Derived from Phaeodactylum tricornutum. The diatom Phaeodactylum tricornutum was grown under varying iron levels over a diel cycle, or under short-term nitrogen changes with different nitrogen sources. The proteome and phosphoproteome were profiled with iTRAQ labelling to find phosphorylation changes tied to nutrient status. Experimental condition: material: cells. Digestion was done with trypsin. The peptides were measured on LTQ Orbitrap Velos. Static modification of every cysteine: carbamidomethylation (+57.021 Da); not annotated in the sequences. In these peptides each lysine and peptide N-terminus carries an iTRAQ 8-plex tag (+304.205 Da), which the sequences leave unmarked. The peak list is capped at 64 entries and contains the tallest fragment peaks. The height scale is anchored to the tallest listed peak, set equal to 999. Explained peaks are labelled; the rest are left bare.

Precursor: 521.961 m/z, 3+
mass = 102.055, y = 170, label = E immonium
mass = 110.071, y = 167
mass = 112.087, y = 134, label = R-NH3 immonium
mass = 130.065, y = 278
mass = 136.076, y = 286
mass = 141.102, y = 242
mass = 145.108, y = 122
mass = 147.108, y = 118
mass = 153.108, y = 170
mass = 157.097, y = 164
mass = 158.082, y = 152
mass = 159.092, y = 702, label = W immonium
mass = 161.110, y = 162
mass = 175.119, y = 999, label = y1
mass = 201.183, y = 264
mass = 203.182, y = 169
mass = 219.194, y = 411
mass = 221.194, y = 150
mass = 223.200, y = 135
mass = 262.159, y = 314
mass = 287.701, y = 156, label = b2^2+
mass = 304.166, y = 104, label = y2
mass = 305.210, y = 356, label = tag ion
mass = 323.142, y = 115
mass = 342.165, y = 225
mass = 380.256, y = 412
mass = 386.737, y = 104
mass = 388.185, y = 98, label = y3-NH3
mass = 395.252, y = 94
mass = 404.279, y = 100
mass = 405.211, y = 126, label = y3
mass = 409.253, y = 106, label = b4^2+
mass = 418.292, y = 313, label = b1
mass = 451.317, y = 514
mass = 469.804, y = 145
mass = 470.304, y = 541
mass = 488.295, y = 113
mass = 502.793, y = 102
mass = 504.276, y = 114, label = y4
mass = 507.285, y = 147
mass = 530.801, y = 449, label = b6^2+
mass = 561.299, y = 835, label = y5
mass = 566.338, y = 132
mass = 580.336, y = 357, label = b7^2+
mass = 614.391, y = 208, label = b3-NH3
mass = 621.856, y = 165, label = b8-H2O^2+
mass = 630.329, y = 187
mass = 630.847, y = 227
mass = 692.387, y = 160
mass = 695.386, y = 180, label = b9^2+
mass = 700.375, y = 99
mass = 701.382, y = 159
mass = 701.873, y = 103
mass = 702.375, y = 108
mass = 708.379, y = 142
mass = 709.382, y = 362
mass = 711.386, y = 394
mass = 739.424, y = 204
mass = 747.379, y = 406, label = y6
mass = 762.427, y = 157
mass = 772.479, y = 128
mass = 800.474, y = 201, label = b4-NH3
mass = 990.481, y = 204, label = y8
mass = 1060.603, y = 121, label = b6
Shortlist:
1. IRGWWGVTER (0.99)
Modifications: only the fixed ones
Molecular formula: C65[13C]7H110N21[15N]O17
Calculated mass: 1562.8624 Da
Explained intensity: 43%
Bond coverage: 8 of 9
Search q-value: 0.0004
Taxon: Phaeodactylum tricornutum
Residues whose order the peaks leave open: G3-W4